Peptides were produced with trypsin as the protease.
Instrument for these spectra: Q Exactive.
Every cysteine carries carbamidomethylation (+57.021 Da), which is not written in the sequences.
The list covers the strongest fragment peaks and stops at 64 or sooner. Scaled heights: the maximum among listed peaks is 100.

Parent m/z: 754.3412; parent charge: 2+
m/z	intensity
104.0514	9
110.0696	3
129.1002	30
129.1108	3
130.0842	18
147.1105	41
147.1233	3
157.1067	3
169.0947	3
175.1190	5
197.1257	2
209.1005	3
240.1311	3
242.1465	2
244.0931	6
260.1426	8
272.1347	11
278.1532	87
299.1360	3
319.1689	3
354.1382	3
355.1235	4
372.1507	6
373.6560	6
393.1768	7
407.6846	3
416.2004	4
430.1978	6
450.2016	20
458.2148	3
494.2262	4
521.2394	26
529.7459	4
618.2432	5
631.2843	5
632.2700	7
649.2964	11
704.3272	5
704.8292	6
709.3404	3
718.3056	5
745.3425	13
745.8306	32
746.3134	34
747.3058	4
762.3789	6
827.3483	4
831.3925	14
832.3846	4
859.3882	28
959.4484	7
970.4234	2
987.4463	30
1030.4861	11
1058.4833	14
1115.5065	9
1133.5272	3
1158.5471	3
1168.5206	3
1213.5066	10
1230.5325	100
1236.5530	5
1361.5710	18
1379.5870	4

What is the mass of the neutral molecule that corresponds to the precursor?
A neutral mass of 1506.668 Da follows from (m/z − 1.00728) × 2.

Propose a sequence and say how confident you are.
RDWCQIQAGDMK
Confidence: 0.99

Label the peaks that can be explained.
104.05 → imm. M
130.08 → y1-NH3
147.11 → y1
244.09 → int AGD
260.14 → y2-H2O
272.13 → b2
278.15 → y2
372.15 → int QAGD
393.18 → y3
430.20 → b6++
450.20 → y4
458.21 → b3
494.23 → b7++
521.24 → y5
529.75 → b8++
618.24 → b4
631.28 → y6-H2O
632.27 → y6-NH3
649.30 → y6
745.34 → parent-H2O++
745.83 → parent-NH3++
762.38 → y7
831.39 → a6
859.39 → b6
959.45 → a7
970.42 → b7-NH3
987.45 → b7
1030.49 → a8
1058.48 → b8
1115.51 → b9
1213.51 → b10-NH3
1230.53 → b10
1236.55 → y10
1361.57 → b11